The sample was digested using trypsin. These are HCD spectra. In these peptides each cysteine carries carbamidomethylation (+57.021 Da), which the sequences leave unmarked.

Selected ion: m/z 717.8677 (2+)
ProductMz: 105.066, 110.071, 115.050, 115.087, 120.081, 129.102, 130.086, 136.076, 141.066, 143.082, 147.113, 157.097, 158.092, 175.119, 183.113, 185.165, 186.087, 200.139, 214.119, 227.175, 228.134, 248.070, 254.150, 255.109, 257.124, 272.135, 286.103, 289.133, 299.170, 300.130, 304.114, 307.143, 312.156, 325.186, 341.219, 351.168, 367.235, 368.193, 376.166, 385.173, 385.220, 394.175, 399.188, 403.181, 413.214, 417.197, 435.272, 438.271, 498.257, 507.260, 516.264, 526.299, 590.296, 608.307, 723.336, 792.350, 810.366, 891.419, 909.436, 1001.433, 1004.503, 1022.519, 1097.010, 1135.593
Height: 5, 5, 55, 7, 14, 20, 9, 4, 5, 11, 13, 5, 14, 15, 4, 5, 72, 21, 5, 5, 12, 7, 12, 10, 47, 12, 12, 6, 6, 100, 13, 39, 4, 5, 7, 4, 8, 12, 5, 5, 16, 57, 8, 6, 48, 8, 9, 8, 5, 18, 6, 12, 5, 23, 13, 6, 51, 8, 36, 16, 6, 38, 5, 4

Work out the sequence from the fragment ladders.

Neutral mass 1433.721 Da (precursor m/z 717.8677, 2+).

The y series is read from the C-terminus and starts from water plus a proton (19.018):
y1 147.113: +128.095 = K
y2 307.143: +160.030 = C(+57.02)
y3 394.175: +87.032 = S
y4 507.260: +113.085 = L/I
y5 608.307: +101.047 = T
y6 723.336: +115.029 = D
y7 810.366: +87.030 = S
y8 909.436: +99.070 = V
y9 1022.519: +113.083 = L/I
y10 1135.593: +113.074 = L/I
Delta mass, final y ion to intact peptide (MH+): 299.14 = an open gap

Starting from a proton (1.007), the b series reads from the N-terminus:
b(n) 115.050: +114.043 = a mass that would fit N, or G + G
b(n) 186.087: +71.037 = A
b(n) 300.130: +114.043 = N
b(n) 413.214: +113.084 = L/I
b(n) 526.299: +113.085 = L/I

Partial sequence: [114.043]ANLLVSDTLSCK. Read L as L or I.

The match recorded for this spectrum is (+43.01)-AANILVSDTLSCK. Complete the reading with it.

The gap of 114.043 is (+43.01)-A, calculated 114.043.
Peptide mass: 1433.718 Da (calculated).

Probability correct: 99%
Fragment annotation: 300.13: b3, 186.09: b2, 394.18: y3, 115.05: b1, 810.37: y7, 413.21: b4, 307.14: y2, 1022.52: y9, 909.44: y8, 608.31: y5, 200.14: NI-CO internal, 129.10: y1-H2O, 507.26: y4, 385.22: a4, 158.09: a2, 147.11: y1, 304.11: SDT internal, 723.34: y6, 228.13: NI internal, 286.10: SDT-H2O internal, 526.30: b5, 272.14: a3, 130.09: y1-NH3, 417.20: SDTL internal, 891.42: y8-H2O, 248.07: SC internal, 341.22: NIL internal, 403.18: VSDT internal, 1004.50: y9-H2O, 299.17: ANI internal, 289.13: y2-H2O, 792.35: y7-H2O, 590.30: y5-H2O, 227.18: IL internal, 376.17: y3-H2O, 1135.59: y10